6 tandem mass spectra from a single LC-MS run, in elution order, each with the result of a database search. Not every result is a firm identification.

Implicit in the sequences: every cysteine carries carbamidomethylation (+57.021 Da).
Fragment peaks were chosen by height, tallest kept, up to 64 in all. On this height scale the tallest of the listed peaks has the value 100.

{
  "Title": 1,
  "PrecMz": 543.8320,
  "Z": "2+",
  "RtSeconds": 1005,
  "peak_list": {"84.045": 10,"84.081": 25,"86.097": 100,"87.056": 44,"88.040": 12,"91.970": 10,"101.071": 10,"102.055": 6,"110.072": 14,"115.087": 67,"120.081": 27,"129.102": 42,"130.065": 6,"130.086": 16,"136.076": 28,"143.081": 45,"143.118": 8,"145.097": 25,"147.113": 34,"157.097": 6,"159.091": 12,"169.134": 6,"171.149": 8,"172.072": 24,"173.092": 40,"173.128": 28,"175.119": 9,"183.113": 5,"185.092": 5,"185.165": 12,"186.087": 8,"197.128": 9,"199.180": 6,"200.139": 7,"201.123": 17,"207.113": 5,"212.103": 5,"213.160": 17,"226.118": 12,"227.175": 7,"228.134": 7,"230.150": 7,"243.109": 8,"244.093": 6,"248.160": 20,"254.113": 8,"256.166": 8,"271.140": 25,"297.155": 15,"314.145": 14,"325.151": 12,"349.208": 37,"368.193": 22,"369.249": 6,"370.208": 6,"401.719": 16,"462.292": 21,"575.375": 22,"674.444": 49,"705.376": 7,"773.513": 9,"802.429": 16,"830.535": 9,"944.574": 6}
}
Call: AANGVVIITTK
Confidence: 0.50
Alternatives: AANGVVLITTK - 0.50
Mass alone cannot separate the I and L versions.
What each peak is (top candidate):
L/I immonium	86.10
a2	115.09
y6	674.44
b2	143.08
N immonium	87.06
y1-H2O	129.10
y3	349.21
y1	147.11
K-NH3 immonium	84.08
int. NGV	271.14
int. NG	172.07
y5	575.38
y4	462.29
y2	248.16
int. VI	213.16
y1-NH3	130.09
b4	314.15
int. VI-CO	185.17
y7	773.51
y8	830.54
int. AN	186.09
int. ANG	243.11
int. GVV	256.17
int. II	227.18
y2-H2O	230.15
int. GVVI	369.25
int. GV	157.10
y9	944.57
int. II-CO	199.18
int. NGVV	370.21

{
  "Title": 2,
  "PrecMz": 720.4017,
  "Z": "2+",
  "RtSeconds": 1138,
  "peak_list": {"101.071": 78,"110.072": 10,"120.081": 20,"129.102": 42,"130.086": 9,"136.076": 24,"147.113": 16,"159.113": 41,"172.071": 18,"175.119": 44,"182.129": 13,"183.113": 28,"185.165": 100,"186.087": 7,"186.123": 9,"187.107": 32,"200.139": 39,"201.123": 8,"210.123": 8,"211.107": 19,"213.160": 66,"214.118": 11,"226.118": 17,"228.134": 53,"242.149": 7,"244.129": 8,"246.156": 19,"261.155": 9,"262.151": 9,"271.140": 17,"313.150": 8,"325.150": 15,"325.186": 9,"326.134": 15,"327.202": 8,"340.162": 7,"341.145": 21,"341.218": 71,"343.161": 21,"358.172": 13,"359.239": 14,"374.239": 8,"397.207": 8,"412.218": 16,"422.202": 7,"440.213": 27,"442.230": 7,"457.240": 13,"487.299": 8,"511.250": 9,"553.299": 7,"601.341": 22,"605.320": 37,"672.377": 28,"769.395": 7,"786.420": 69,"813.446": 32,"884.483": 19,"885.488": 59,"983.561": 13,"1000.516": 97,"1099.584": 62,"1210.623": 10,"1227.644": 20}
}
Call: SVGNVVAPQDVINK
Confidence: 0.90
What each peak is:
Q immonium	101.07
y1-H2O	129.10
a2	159.11
b2	187.11
y7	813.45
b5-NH3	440.21
b4-NH3	341.15
y8	884.48
b3-H2O	226.12
y1	147.11
b5	457.24
b4	358.17
y2	261.16
y1-NH3	130.09
b3	244.13
y3	374.24
b4-H2O	340.16

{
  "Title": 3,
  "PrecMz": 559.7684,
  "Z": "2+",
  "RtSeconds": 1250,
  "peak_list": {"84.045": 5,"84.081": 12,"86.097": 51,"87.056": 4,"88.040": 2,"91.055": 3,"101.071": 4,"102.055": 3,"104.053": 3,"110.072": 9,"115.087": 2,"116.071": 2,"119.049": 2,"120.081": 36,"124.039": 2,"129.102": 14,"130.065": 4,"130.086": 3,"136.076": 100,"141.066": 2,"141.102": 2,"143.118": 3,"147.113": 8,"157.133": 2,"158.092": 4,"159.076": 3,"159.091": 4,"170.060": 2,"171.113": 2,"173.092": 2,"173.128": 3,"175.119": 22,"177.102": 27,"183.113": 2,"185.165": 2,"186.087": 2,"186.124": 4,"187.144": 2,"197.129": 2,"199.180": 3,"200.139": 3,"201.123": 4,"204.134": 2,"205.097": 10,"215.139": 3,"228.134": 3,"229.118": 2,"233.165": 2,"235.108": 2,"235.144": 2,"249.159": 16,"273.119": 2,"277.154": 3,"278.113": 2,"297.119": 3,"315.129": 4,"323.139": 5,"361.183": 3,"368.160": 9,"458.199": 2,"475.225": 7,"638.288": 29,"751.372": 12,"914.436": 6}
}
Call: none found

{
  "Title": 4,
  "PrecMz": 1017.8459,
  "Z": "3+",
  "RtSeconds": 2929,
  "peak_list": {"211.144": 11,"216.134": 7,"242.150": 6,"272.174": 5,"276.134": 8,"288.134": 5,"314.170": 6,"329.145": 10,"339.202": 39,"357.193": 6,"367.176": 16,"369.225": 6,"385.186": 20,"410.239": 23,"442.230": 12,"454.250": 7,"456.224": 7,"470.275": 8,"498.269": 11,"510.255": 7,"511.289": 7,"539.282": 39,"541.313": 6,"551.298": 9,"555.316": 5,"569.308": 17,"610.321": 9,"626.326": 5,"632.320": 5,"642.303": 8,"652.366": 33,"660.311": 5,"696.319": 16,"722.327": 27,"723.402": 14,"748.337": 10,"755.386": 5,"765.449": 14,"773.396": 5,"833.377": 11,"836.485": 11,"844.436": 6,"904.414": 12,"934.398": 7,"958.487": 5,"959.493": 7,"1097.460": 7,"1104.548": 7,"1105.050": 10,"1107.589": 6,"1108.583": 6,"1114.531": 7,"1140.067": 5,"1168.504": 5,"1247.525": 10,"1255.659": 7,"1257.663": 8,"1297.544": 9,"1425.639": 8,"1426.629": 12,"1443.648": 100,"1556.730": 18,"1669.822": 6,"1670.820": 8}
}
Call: GAFPTWLAPVQAEIIPVNNEAHGEYAEK
Confidence: 0.90
What each peak is:
y6	696.32
y8	904.41
y7	833.38
y20++ isotope	1105.05
b3	276.13
b6-H2O	642.30
y4	510.26
y20++	1104.55
b5-H2O	456.22
b8	844.44
b7	773.40
y21++	1140.07
b7-H2O	755.39
b6	660.31
a6	632.32

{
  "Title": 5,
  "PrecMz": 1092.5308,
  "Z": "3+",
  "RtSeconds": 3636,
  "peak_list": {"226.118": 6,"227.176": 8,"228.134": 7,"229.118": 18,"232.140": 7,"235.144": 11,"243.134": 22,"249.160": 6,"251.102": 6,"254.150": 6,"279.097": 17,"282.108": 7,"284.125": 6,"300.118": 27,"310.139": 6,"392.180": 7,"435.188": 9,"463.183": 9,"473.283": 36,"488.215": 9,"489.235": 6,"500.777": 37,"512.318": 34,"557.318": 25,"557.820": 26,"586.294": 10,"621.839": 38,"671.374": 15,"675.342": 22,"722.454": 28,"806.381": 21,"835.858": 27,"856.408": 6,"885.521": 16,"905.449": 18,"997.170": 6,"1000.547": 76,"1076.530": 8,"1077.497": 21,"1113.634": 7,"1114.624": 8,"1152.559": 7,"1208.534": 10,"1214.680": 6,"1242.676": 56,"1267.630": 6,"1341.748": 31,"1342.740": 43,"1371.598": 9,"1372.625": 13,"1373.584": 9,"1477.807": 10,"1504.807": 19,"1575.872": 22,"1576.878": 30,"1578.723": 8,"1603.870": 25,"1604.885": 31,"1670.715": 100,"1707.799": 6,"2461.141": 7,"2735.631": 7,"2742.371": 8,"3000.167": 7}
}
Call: no peptide assigned

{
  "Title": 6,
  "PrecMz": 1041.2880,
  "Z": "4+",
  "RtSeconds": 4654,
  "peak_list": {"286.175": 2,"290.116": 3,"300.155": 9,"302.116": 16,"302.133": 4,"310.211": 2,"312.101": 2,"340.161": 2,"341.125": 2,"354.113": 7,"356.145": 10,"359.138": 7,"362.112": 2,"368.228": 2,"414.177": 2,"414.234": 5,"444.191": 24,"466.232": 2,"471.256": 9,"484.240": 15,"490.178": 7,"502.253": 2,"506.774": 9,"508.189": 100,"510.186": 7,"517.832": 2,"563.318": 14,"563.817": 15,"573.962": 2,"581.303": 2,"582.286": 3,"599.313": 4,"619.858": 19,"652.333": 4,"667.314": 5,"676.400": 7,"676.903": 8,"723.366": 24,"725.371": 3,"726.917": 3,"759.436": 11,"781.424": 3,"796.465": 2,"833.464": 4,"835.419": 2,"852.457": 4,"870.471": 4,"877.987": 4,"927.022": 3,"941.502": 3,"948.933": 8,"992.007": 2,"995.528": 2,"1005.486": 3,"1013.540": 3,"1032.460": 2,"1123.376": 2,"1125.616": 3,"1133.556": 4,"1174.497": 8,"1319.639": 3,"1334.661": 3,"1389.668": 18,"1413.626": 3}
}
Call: unassigned

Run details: Peptides were generated by digestion with trypsin. Precursors were fragmented using HCD; instrument: Q Exactive.